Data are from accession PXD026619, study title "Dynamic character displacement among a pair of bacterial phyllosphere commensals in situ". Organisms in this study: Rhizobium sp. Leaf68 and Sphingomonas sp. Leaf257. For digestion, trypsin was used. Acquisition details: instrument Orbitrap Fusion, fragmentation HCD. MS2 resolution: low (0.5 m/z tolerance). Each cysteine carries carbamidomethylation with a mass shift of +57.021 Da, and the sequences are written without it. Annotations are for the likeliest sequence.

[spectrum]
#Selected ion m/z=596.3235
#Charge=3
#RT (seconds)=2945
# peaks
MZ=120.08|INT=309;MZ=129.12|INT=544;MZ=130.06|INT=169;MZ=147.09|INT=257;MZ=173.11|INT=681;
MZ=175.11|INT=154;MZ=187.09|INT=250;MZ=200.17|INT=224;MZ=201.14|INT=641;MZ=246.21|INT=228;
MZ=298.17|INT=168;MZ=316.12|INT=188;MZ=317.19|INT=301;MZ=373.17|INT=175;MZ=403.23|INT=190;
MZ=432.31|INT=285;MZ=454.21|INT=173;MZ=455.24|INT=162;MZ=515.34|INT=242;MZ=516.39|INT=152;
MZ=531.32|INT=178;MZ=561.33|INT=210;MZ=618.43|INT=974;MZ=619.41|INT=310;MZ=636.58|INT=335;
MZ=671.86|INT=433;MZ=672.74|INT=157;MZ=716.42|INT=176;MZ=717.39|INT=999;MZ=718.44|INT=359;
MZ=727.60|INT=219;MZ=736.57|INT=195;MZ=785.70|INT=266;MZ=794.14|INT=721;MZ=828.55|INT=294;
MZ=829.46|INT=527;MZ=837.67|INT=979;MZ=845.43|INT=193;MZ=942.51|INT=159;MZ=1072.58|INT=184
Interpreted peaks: {"147.09": "y1+", "246.21": "y2+", "317.19": "y3+", "432.31": "y4+", "531.32": "y5+", "618.43": "y6+", "717.39": "y7+", "845.43": "y8+", "1072.58": "y10+", "636.58": "y12++", "671.86": "y13++", "736.57": "y14++", "794.14": "y15++", "837.67": "y16++", "201.14": "b2+", "316.12": "b3+", "829.46": "b8+", "942.51": "b9+", "129.12": "y1-H2O+", "298.17": "b3-H2O+", "173.11": "a2+", "727.60": "y14-H2O++ or b14-NH3++", "828.55": "y16-H2O++ or y8-NH3+", "619.41": "y6+ 13C", "718.44": "y7+ 13C"}
Best match: LSDEAKANLQVSVDAVK, probability 99%
Modified residues: none
Theoretical neutral mass: 1785.9472 Da
Mass error: +0.8 ppm
Explained intensity: 77%
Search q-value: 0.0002
Protein match: Malate dehydrogenase (mdh, A0A7Y7QVV7)
Location: 290-306
Measured neutral mass: 1785.949 Da